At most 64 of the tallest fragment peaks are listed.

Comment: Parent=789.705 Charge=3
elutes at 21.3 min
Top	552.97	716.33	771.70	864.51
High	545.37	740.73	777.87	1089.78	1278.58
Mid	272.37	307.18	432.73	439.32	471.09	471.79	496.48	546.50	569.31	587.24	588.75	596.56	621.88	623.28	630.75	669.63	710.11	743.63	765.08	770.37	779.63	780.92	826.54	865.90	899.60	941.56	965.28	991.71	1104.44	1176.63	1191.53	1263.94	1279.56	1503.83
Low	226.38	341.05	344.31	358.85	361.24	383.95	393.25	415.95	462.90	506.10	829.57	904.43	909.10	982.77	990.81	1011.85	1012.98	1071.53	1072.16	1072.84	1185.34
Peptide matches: {"[TMT6plex]-NPQM[Oxidation]PQYSSPQPGSALS[Phospho]PR": "98%"}
Modifications: a TMT 6/10/11-plex tag on the N-terminus, oxidation on M4 and phosphorylation on S17
Chemical formula: C95[13C]4H157N27[15N]O35PS
Bond coverage: 13 of 18
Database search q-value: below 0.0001
Species: Homo sapiens
Residues whose order the peaks leave open: P2-Q3, P10-Q11, P12-G13, A15-L16, P18-R19
Peak annotations: b7^2+ at 552.97 | b4 at 716.33 | y8 at 864.51 | y10 at 1089.78 | y14^2+ at 777.87 | b9 at 1278.58 | y10^2+ at 545.37 | b11-H2O^2+ at 743.63 | y5 at 623.28 | b9-H2O^2+ at 630.75 | b7 at 1104.44 | y3 at 439.32 | y6 at 710.11 | y8^2+ at 432.73 | y11^2+ at 588.75 | b16^2+ at 965.28 | b6 at 941.56 | y10-H3PO4^2+ or y9^2+ at 496.48 | y15^2+ at 826.54 | y11 at 1176.63 | y2 at 272.37 | b8^2+ at 596.56 | b8 at 1191.53 | b3 at 569.31 | y10-H3PO4 at 991.71 | b9 M+1 at 1279.56 | b11 at 1503.83 | b1 at 344.31 | b13^2+ at 829.57 | y8-H3PO4^2+ at 383.95 | y3-H3PO4 at 341.05 | y10-H2O at 1071.53

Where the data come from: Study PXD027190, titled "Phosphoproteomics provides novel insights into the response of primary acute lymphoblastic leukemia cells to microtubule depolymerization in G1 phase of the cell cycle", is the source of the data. Sample organism: Homo sapiens. Sample conditions: strain: ALL-5 primary acute lymphoblastic leukemia cells; material: cells (G1 phase, elutriated); health: acute lymphoblastic leukemia; medium: Iscove's Modified Dulbecco's Medium with supplements; extract: phosphopeptide enriched (TiO2 and Fe-NTA). Proteolytic enzyme: trypsin. Run on Orbitrap Fusion Lumos. Low-resolution MS/MS; allow 0.5 m/z on fragment masses.